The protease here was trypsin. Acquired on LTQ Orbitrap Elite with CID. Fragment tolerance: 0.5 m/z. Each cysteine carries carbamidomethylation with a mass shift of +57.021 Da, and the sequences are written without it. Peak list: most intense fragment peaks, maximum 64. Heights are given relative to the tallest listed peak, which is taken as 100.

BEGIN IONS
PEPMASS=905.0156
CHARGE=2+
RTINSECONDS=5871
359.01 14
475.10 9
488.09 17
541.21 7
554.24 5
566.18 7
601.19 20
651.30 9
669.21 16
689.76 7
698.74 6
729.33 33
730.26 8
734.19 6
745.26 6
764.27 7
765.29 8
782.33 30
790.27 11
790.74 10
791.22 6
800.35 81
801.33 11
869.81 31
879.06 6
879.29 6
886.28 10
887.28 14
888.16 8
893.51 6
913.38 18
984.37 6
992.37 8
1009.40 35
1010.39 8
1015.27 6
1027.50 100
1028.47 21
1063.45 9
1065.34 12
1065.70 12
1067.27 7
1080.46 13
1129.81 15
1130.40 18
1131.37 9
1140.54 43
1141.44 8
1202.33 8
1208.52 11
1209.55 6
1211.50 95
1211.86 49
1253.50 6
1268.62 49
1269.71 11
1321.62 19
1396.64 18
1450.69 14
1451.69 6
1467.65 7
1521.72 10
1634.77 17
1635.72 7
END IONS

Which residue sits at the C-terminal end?
Arginine, written R.

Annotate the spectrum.
m/z 359.01: y3 +AIR
m/z 488.09: y4 +E
m/z 601.19: y5 +L
m/z 729.33: y6 +Q
m/z 800.35: y7 +A
m/z 913.38: y8 +I
m/z 1027.50: y9 +N
m/z 1140.54: y10 +I
m/z 1268.62: y11 +Q
m/z 1396.64: y12 +Q
m/z 698.74: y12++
m/z 1467.65: y13 +A
m/z 734.19: y13++
m/z 790.74: y14++ +L
m/z 541.21: b5
m/z 669.21: b6 +Q
m/z 782.33: b7 +I
m/z 1009.40: b9 +NI
m/z 1080.46: b10 +A
m/z 1208.52: b11 +Q
m/z 1321.62: b12 +L
m/z 1450.69: b13 +E
m/z 1521.72: b14 +A
m/z 1634.77: b15 +I
m/z 689.76: y12-H2O++
m/z 651.30: b6-H2O
m/z 764.27: b7-H2O
m/z 765.29: b7-NH3
m/z 879.29: b8-NH3
m/z 992.37: b9-NH3
m/z 1063.45: b10-NH3
m/z 730.26: y6 iso1
m/z 801.33: y7 iso1
m/z 1028.47: y9 iso1
m/z 1141.44: y10 iso1
m/z 1209.55: b11 iso1
m/z 1269.71: y11 iso1
m/z 1451.69: b13 iso1
m/z 1635.72: b15 iso1

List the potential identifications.
LDLAQQINIAQLEAIR 0.99

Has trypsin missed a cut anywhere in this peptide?
Missed sites: 0.

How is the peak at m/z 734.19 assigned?
Ion: y13++. m/z: 734.19. Corresponds to the last 13 residues (AQQINIAQLEAIR), charge 2+.

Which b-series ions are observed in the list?
b5, b6, b7, b9, b10, b11, b12, b13, b14 and b15.